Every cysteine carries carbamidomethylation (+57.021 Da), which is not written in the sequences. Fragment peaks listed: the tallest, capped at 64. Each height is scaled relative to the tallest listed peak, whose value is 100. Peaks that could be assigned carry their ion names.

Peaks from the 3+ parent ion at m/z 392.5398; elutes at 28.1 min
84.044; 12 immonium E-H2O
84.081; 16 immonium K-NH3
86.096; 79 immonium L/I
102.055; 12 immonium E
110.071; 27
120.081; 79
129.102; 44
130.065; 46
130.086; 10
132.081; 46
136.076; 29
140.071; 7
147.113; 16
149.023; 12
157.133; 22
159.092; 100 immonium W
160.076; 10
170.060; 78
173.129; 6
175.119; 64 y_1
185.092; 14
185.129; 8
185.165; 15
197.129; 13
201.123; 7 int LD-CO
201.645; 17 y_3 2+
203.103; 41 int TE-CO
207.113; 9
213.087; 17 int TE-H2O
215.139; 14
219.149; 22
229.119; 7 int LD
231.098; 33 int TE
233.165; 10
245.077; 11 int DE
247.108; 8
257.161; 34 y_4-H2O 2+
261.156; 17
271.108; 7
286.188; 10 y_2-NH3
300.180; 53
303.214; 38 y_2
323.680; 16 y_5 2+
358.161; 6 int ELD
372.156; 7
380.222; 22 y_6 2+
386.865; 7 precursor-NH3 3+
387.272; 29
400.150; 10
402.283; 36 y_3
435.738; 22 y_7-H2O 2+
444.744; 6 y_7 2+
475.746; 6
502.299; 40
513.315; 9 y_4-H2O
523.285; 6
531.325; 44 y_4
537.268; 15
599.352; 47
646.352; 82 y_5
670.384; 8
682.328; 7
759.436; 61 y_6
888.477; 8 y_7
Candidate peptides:
1) WTELDEVKR: high
Elemental formula: C52H82N14O17
Monoisotopic mass: 1174.5982 Da
Precursor error: -0.6 ppm
Share of listed intensity explained: 51%
Bond coverage: 7 of 8
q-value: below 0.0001
From protein: Collagen alpha-1(XVII) chain (Col17a1, Q07563)
Organism: Mus musculus
Stretches of unproven order: W1-T2

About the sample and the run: Sample: Mus musculus. Conditions of this sample: material: keratinocytes; genotype: Cre-inducible TurboID-MAP3K1 transgenic. The sample was digested using trypsin. Spectra were recorded on Orbitrap Eclipse using HCD fragmentation.